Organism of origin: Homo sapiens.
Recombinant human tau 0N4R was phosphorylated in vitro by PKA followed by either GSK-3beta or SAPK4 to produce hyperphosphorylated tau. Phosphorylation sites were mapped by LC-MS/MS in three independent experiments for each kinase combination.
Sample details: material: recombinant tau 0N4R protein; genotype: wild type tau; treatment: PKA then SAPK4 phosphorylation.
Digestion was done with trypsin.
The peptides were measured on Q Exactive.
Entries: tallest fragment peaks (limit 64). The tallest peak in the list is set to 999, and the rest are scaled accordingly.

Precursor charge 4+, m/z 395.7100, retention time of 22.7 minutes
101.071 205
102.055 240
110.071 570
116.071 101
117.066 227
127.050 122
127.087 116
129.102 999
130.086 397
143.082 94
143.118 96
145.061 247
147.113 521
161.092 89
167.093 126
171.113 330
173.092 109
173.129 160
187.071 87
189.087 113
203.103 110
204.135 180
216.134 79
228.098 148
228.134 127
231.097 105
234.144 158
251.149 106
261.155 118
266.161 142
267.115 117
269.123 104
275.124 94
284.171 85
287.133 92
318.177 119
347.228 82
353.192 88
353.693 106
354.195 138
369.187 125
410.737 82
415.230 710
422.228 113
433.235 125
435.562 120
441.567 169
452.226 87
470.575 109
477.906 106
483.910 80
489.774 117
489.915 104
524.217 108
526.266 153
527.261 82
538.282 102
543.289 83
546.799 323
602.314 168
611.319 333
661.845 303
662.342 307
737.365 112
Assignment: IGSTENLKH(cam)QPGGGK, probability 0.90
PTMs: carbamidomethylation on H9; Precursor error: -0.3 ppm; Explained intensity: 74%; Backbone bonds with an ion: 13 of 14; Protein match: Microtubule-associated protein tau (MAPT, P10636); Position in protein: 577-591; Organism: Homo sapiens; Order taken from the database: I1-G2
What each peak is: 101.071 -> imm Q, 102.055 -> imm E, 110.071 -> imm H, 117.066 -> int(GS-CO), 127.050 -> int(GS-H2O), 129.102 -> y(1)-H2O, 130.086 -> y(1)-NH3, 143.118 -> a(2), 145.061 -> int(GS), 147.113 -> y(1), 161.092 -> int(ST-CO), 171.113 -> b(2), 189.087 -> int(ST), 203.103 -> int(TE-CO), 204.135 -> y(2), 228.134 -> int(NL), 231.097 -> int(TE), 261.155 -> y(3), 269.123 -> int(PGGG), 318.177 -> y(4), 369.187 -> y(7) 2+, 415.230 -> y(5), 422.228 -> b(8) 2+, 433.235 -> y(8) 2+, 441.567 -> y(12) 3+, 470.575 -> y(13) 3+, 489.774 -> y(9) 2+, 526.266 -> y(6)-NH3, 538.282 -> y(10)-NH3 2+, 543.289 -> y(6), 546.799 -> y(10) 2+, 602.314 -> y(11)-H2O 2+, 611.319 -> y(11) 2+, 661.845 -> y(12) 2+, 662.342 -> y(12) 2+ M+1, 737.365 -> y(7)